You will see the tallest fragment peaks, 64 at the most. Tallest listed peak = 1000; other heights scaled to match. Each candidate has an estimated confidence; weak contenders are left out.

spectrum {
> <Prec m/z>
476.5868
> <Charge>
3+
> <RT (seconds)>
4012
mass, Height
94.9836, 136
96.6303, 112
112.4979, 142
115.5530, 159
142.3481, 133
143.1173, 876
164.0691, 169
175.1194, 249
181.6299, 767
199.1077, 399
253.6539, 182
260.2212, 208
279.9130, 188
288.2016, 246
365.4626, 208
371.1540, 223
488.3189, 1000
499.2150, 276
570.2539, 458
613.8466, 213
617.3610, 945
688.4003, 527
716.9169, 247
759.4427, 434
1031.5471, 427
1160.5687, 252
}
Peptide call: AVPEGSQAAESLLR (very high, 99%)
PTMs: none; Formula: C60H102N18O22; Precursor error: -2.1 ppm; Protein match: Acetyl-coenzyme A carboxylase carboxyl transferase subunit beta, chloroplastic (accD, P56765); Residues: 443-456; Protein's organism: Arabidopsis thaliana; Precursor neutral mass: 1426.739 Da; Residues whose order the peaks leave open: A1-P3, G5-Q7, S11-L12
Peak annotations:
| m/z | ion |
|---|---|
| 143.1173 | a2 |
| 175.1194 | y1 |
| 288.2016 | y2 |
| 371.1540 | internal PEGS |
| 488.3189 | y4 |
| 499.2150 | internal PEGSQ |
| 570.2539 | internal PEGSQA |
| 617.3610 | y5 |
| 688.4003 | y6 |
| 759.4427 | y7 |
| 1031.5471 | y10 |
| 1160.5687 | y11 |

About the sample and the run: Sampled organism(s): Arabidopsis thaliana. Conditions of this sample: genotype: DCS1 overexpression (YFP tag); treatment: immunoprecipitation bait DCS1 (YFP tag). Protease: trypsin. The spectra come from Orbitrap Fusion, and fragmentation was by HCD.